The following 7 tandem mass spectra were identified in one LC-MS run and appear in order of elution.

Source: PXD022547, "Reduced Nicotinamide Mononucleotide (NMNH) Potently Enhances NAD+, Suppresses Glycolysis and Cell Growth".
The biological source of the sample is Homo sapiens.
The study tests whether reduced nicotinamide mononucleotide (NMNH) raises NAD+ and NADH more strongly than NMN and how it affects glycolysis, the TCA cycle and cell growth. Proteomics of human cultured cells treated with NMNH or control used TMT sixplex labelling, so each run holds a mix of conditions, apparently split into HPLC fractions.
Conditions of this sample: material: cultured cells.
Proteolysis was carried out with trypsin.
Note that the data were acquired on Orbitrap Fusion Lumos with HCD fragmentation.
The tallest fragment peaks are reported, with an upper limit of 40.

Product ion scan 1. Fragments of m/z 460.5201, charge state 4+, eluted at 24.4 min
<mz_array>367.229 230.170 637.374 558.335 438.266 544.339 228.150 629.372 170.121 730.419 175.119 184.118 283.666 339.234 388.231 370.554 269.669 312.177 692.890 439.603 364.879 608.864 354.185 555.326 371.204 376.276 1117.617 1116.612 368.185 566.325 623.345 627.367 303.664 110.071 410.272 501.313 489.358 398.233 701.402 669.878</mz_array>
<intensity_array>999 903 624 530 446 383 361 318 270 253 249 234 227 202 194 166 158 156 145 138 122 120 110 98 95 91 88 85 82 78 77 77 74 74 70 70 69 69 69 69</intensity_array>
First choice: [TMT6plex]-HAQGEK[TMT6plex]TAGINVR
Reliability: very high
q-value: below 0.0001
From protein: T-complex protein 1 subunit delta (CCT4, P50991)
Residues: 484-496
Residues whose order the peaks leave open: N11-V12
Peak labels:
- b1, 367.229
- intact tag, 230.170
- y10^2, 637.374
- y5, 558.335
- b2, 438.266
- y8^2, 544.339
- y6, 629.372
- y7, 730.419
- y1, 175.119
- b1^2, 184.118
- b3^2, 283.666
- a1, 339.234
- y3, 388.231
- b6^3, 370.554
- b4^2, 312.177
- y11-17^2, 692.890
- y9^2, 608.864
- b6^2, 555.326
- y3-17, 371.204
- b5-17^2, 368.185
- b3, 566.325
- b4, 623.345
- b4-17^2, 303.664
- H immonium, 110.071
- a2, 410.272
- y4, 501.313
- y11^2, 701.402
- b9^2, 669.878

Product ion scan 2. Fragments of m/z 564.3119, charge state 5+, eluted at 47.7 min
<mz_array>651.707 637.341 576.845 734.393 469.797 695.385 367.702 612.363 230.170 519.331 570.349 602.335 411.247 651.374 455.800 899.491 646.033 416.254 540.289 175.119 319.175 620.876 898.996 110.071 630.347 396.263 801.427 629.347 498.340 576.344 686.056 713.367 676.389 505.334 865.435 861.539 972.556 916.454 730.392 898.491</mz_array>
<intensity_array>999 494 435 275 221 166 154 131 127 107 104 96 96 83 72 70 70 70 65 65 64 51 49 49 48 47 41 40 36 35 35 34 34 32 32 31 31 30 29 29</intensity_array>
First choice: [TMT6plex]-K[TMT6plex]FGFVDAQK[TMT6plex]EDMPPEHVR
Reliability: very high
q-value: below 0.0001
From protein: Pre-mRNA-processing-splicing factor 8 (PRPF8, Q6P2Q9)
Residues: 50-67
Residues whose order the peaks leave open: K1-G3, E10-D11, H16-V17
Peak labels:
- b11^3, 651.707
- y5, 637.341
- b6^2, 576.845
- y6, 734.393
- b4^2, 469.797
- b12^3, 695.385
- y6^2, 367.702
- b7^2, 612.363
- intact tag, 230.170
- b5^2, 519.331
- b9^3, 570.349
- int. K[TMT6plex]ED, 602.335
- y3, 411.247
- y4, 540.289
- y1, 175.119
- y5^2, 319.175
- H immonium, 110.071
- b3^2, 396.263
- b8^2, 676.389
- y7, 865.435
- int. QK[TMT6plex]ED, 730.392

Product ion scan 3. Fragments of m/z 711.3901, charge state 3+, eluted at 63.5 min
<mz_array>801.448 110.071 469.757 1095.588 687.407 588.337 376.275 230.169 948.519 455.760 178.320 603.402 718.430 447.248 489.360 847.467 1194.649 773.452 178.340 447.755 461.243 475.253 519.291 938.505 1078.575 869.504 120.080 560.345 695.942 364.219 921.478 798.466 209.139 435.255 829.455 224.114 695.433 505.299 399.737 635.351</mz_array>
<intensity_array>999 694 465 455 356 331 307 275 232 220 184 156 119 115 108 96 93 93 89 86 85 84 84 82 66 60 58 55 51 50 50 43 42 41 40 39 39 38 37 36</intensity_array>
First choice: [TMT6plex]-GMGLVNHVFTEDNLK[TMT6plex]
Reliability: very high
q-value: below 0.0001
From protein: Amidophosphoribosyltransferase (PPAT, Q06203)
Residues: 66-80
Residues whose order the peaks leave open: G1-G3
Peak labels:
- b6, 801.448
- H immonium, 110.071
- b7^2, 469.757
- y7, 1095.588
- b5, 687.407
- b4, 588.337
- y1, 376.275
- intact tag, 230.169
- y6, 948.519
- y3, 603.402
- y4, 718.430
- y2, 489.360
- y5, 847.467
- y8, 1194.649
- a6, 773.452
- b7-17^2, 461.243
- b3, 475.253
- b8^2, 519.291
- b7, 938.505
- F immonium, 120.080
- a4, 560.345
- b7-17, 921.478
- y12^2, 829.455

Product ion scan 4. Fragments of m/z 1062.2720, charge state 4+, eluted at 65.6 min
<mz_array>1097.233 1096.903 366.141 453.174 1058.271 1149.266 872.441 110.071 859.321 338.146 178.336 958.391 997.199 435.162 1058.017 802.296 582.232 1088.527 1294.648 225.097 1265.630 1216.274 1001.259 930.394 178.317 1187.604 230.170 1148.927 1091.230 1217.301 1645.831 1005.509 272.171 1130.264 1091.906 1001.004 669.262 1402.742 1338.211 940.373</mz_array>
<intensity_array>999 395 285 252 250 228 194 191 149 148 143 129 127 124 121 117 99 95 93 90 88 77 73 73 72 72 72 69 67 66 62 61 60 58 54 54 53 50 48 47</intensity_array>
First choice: [Acetyl]-ADHSFSDGVPSDSVEAAK[TMT6plex]NASNTEK[TMT6plex]LTDQVMQNPR
Reliability: high
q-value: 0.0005
From protein: Nucleosome assembly protein 1-like 4 (NAP1L4, Q99733)
Residues: 2-36
Residues whose order the peaks leave open: A1-H3, S6-D7, P10-D12, S13-D28, Q29-N33, P34-R35
Peak labels:
- y26^3 iso1, 1097.233
- y26^3, 1096.903
- b3, 366.141
- b4, 453.174
- parent-17^4 iso1, 1058.271
- y28^3 iso1, 1149.266
- y7, 872.441
- H immonium, 110.071
- b8, 859.321
- a3, 338.146
- b9, 958.391
- y23^3, 997.199
- b4-18, 435.162
- parent-17^4, 1058.017
- b7, 802.296
- b5-18, 582.232
- int. HS, 225.097
- y30^3, 1216.274
- a9, 930.394
- intact tag, 230.170
- y28^3, 1148.927
- y2, 272.171
- b6-18, 669.262
- b9-18, 940.373

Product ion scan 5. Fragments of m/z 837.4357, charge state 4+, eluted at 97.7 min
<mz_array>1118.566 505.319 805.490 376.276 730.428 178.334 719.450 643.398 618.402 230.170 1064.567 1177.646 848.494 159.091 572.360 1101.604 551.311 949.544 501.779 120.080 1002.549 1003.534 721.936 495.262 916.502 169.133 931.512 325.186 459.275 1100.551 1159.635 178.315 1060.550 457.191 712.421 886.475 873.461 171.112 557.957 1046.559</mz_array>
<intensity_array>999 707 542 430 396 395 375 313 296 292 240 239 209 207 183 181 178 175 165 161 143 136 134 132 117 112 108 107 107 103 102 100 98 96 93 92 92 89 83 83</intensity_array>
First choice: [TMT6plex]-TQLASWSDPTEETGPVAGILDTETLEK[TMT6plex]
Reliability: very high
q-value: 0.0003
From protein: Plectin (PLEC, Q15149)
Residues: 4402-4428
Residues whose order the peaks leave open: T1-Q2, P9-I19
Peak labels:
- b8, 1118.566
- y2, 505.319
- y1, 376.276
- b5, 730.428
- y4, 719.450
- b4, 643.398
- y3, 618.402
- intact tag, 230.170
- y7, 1064.567
- y8, 1177.646
- y5, 848.494
- W immonium, 159.091
- b3, 572.360
- y6, 949.544
- b7, 1003.534
- b6, 916.502
- int. GPVA, 325.186
- b2, 459.275
- b8-18, 1100.551
- y8-18, 1159.635
- int. PTEE, 457.191
- b5-18, 712.421
- int. VA, 171.112
- y7-18, 1046.559

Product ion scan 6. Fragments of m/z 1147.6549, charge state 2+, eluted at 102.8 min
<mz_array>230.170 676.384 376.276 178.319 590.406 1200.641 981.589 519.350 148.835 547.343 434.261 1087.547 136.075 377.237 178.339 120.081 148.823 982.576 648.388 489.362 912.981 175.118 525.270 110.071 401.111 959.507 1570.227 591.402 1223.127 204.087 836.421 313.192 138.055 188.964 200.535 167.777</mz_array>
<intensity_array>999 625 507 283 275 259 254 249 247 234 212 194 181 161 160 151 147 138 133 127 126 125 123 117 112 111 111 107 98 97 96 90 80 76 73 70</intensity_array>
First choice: [TMT6plex]-FGIEPNAELIYEVTLK[TMT6plex]
Reliability: very high
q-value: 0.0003
From protein: Peptidyl-prolyl cis-trans isomerase FKBP5 (FKBP5, Q13451)
Residues: 233-248
Residues whose order the peaks leave open: P5-E8, Y11-V13
Peak labels:
- intact tag, 230.170
- b4, 676.384
- y1, 376.276
- y3, 590.406
- b9, 1200.641
- y6, 981.589
- a3, 519.350
- b3, 547.343
- b2, 434.261
- b8, 1087.547
- Y immonium, 136.075
- b1, 377.237
- F immonium, 120.081
- a4, 648.388
- y2, 489.362
- int. PNAEL, 525.270

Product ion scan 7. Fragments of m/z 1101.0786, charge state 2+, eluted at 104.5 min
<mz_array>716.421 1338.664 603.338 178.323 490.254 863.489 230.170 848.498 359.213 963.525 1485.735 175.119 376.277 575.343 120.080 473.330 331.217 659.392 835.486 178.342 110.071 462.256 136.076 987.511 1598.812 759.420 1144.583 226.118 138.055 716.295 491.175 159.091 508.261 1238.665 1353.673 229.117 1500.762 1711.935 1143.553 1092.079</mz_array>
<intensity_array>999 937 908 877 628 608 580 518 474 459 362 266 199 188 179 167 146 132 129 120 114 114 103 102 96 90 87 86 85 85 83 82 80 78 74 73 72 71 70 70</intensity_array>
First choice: [TMT6plex]-EMLLFPYDDFQTAILR
Reliability: very high
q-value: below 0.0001
From protein: Dedicator of cytokinesis protein 9 (DOCK9, Q9BZ29)
Residues: 72-87
Residues whose order the peaks leave open: P6-D8, F10-L15
Peak labels:
- b4, 716.421
- y11, 1338.664
- b3, 603.338
- b2, 490.254
- b5, 863.489
- intact tag, 230.170
- y7, 848.498
- b1, 359.213
- y8, 963.525
- y12, 1485.735
- y1, 175.119
- a3, 575.343
- F immonium, 120.080
- a1, 331.217
- a2, 462.256
- Y immonium, 136.076
- y13, 1598.812
- int. PYDD, 491.175
- b9, 1353.673
- parent-18^2, 1092.079